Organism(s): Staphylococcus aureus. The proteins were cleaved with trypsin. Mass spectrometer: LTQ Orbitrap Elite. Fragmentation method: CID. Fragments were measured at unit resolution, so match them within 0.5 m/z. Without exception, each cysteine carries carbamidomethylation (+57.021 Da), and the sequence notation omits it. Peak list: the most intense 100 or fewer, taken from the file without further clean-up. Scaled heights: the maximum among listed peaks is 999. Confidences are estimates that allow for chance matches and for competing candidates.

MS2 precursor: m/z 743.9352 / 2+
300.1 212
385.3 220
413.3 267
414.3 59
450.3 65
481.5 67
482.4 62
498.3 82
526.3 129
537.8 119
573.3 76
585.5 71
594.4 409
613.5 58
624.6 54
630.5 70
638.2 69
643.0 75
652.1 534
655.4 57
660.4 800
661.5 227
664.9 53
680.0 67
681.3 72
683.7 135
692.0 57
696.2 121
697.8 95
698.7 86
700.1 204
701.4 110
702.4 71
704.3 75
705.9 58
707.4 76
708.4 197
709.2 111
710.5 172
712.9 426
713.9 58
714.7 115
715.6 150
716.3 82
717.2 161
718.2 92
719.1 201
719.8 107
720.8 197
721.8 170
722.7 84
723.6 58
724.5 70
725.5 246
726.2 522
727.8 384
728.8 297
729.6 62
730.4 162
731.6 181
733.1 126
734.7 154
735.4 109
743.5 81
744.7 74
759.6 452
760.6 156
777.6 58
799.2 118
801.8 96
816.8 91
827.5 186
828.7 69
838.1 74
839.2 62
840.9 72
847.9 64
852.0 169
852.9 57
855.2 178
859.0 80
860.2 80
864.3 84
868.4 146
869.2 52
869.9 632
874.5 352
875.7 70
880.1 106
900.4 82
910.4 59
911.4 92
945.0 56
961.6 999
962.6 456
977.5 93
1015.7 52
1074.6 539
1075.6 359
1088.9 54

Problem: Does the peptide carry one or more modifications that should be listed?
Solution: No, there is none to report.

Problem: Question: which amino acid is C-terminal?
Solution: Residue: arginine (R).

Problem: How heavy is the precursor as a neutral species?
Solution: The value is 1485.856 Da, the product of (m/z − 1.00728) and 2.

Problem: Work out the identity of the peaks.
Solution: 961.6 y8, 660.4 y5, 1074.6 y9, 652.1 y11(2+), 962.6 y8 iso1, 759.6 y6, 594.4 y10(2+), 1075.6 y9 iso1, 874.5 y7, 413.3 b4, 661.5 y5 iso1, 385.3 a4, 300.1 b3, 827.5 b8, 760.6 y6 iso1, 526.3 b5, 537.8 y9(2+), 498.3 a5, 875.7 y7 iso1, 828.7 b8 iso1, 450.3 y3, 414.3 b4 iso1, 613.5 b6

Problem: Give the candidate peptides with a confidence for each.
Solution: {"ALDIISDVPLFKR": "99%"}

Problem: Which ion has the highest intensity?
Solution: m/z 961.6, ion y8, the last 8 residues (SDVPLFKR), charge 1+.